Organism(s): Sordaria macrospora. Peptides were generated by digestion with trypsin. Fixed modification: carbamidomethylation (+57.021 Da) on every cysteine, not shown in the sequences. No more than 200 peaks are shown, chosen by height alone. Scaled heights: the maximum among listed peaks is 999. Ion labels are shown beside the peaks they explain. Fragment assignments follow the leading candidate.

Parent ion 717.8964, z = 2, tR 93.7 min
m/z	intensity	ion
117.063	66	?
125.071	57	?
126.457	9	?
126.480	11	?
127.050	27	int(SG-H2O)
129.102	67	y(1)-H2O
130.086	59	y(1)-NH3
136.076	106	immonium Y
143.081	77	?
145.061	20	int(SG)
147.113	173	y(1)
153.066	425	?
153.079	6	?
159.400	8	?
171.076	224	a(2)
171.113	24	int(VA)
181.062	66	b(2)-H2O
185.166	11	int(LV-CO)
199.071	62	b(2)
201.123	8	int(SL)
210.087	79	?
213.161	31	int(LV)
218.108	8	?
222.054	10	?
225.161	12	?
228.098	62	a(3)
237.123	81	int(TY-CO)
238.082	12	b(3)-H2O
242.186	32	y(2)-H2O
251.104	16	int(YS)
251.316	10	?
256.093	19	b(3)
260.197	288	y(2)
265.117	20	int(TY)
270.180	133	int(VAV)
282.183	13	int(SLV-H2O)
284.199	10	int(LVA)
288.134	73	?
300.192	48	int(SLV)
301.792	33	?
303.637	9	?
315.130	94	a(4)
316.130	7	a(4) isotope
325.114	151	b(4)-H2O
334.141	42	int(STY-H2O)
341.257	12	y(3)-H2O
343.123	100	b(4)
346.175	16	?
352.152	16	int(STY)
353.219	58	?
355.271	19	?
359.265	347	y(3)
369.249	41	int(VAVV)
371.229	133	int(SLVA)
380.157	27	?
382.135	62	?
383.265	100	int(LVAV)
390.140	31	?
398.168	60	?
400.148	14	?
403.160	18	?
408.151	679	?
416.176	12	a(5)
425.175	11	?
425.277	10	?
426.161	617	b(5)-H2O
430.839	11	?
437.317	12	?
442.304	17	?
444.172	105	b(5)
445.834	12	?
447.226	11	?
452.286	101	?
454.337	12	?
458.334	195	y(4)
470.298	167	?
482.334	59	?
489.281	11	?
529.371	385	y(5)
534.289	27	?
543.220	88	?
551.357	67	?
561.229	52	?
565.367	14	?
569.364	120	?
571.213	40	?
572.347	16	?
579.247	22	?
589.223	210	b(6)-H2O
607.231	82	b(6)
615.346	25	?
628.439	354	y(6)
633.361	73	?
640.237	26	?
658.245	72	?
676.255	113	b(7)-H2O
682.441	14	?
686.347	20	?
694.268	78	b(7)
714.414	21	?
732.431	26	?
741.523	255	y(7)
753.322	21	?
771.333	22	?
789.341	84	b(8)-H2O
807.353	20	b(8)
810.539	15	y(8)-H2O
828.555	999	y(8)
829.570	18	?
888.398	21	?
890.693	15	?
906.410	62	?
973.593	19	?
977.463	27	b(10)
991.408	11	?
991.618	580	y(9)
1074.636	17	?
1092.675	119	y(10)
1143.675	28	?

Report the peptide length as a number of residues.
14 residues.

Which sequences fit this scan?
1. [-17.0265]-QSGSTYSLVAVVLK - high, 99%

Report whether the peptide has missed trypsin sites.
Zero.

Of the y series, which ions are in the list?
y1, y2, y3, y4, y5, y6, y7, y8, y9 and y10.

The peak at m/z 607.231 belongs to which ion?
m/z 607.231 corresponds to b(6), i.e. the first 6 residues (QSGSTY), charge 1+.